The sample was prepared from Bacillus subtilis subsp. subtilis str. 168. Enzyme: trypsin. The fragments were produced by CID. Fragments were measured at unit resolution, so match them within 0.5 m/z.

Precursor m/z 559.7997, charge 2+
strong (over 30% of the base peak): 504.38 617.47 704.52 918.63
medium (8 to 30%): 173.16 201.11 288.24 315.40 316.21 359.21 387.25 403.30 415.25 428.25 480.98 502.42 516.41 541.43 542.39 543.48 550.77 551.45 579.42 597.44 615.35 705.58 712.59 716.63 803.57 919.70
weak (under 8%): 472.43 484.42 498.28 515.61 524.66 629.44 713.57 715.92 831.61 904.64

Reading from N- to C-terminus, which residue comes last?
R, arginine.

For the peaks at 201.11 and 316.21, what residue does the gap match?
The gap equals 115.10 and corresponds to aspartate (D), which has a residue mass of 115.03.

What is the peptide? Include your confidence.
SIDVSLTDLR - 90%

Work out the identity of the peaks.
a2 173.16 | b2 201.11 | a3 or y2 288.24 | b3 316.21 | a4 387.25 | y3 403.30 | b4 415.25 | b5-18 484.42 | b5 502.42 | y4 504.38 | y9^2 516.41 | precursor-18^2 550.77 | b6-18 597.44 | b6 615.35 | y5 617.47 | y6 704.52 | y6 isotope 705.58 | y7 803.57 | b8 831.61 | y8 918.63 | y8 isotope 919.70

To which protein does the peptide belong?
Electron transfer flavoprotein subunit alpha (etfA, P94551), residues 175 to 184.

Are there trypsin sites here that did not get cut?
Count: 0.

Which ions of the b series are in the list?
b2, b3, b4, b5, b6 and b8.